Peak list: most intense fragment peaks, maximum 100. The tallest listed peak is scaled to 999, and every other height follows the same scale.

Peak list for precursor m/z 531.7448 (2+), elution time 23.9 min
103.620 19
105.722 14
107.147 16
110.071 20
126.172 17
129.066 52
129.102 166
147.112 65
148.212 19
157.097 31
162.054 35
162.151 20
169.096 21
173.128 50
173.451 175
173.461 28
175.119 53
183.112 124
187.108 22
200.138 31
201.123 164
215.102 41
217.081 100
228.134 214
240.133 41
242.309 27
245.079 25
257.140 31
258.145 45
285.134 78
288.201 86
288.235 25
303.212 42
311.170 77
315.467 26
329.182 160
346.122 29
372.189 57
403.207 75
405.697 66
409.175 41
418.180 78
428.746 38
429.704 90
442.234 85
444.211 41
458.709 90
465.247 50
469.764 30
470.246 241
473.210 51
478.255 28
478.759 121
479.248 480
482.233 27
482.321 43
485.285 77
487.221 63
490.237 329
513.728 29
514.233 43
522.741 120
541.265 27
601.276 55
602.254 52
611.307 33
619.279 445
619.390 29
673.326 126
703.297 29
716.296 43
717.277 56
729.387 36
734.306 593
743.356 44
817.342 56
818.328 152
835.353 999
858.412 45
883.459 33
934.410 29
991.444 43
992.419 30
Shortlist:
1) AGVTDESNRN: very high, 99%
Chemical formula: C40H67N15O19
Backbone bonds with an ion: 7 of 9
Source protein: ATP synthase subunit b (atpF, C0DBL7)
Position in protein: 157-166
Protein's organism: [Clostridium] asparagiforme
Order not shown by the fragments: N8-N10
Marked peaks: y3 at 403.207 | y4 at 490.237 | y5 at 619.279 | y6 at 734.306 | y7 at 835.353 | y7++ at 418.180 | y9 at 991.444 | b2 at 129.066 | b3 at 228.134 | b4 at 329.182 | b5 at 444.211 | y4-NH3 at 473.210 | y5-NH3 at 602.254 | y6-H2O at 716.296 | y6-NH3 at 717.277 | y7-H2O at 817.342 | y7-NH3 at 818.328 | y7-H2O++ at 409.175 | y8-H2O++ at 458.709 | y9-H2O++ at 487.221 | b4-H2O at 311.170 | a3 at 200.138 | p-H2O++ at 522.741 | int. GV-CO at 129.102 | int. GV at 157.097 | int. VT-CO at 173.128 | int. VT-H2O at 183.112 | int. VT at 201.123 | int. TD at 217.081 | int. GVT-H2O at 240.133 | int. DE at 245.079 | int. GVT at 258.145 | int. TDE at 346.122

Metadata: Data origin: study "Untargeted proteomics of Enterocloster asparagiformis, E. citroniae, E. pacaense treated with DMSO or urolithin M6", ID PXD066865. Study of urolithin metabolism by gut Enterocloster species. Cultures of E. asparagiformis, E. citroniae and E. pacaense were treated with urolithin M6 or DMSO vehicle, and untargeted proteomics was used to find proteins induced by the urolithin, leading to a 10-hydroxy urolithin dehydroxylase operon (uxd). Sample details: material: cell lysate; treatment: vehicle (DMSO); time: 4 h. The digest was prepared with trypsin. Spectra were acquired on Orbitrap Fusion.